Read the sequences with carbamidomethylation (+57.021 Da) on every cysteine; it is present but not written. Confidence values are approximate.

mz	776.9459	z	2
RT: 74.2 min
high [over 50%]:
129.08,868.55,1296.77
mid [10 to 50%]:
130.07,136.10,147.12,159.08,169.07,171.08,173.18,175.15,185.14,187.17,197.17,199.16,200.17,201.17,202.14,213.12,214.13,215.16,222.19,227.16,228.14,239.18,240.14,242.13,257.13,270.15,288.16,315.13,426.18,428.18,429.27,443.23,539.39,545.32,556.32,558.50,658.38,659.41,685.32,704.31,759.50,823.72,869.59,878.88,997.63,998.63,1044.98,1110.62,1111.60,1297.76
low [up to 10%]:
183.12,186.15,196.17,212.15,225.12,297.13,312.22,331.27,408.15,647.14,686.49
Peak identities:
159.08	immonium W
175.15	y1
239.18	b2-H2O
257.13	b2
270.15	y2-H2O
288.16	y2
426.18	b3-NH3
443.23	b3
539.39	b4-NH3
545.32	y5
556.32	b4
658.38	y6
685.32	b5
686.49	b5 13C
868.55	y8
869.59	y8 13C
997.63	y9
998.63	y9 13C
1110.62	y10
1111.60	y10 13C
1296.77	y11
1297.76	y11 13C
What it could be:
1. KQWLEPLLAGEIR (confidence 99%)
Mods: none; Monoisotopic mass: 1551.8773 Da; Order not fixed by the main ion series: K1-Q2, P6-L7, A9-E11

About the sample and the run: In terms of species, the sample is from Mycolicibacterium smegmatis. Conditions of this sample: material: whole cells; medium: Middlebrook 7H9; time: mid-exponential phase (OD600 0.8); genotype: nagA deletion mutant. For digestion, trypsin was used. Tandem mass spectra were obtained on Orbitrap Fusion. Fragments were measured at unit resolution, so match them within 0.5 m/z.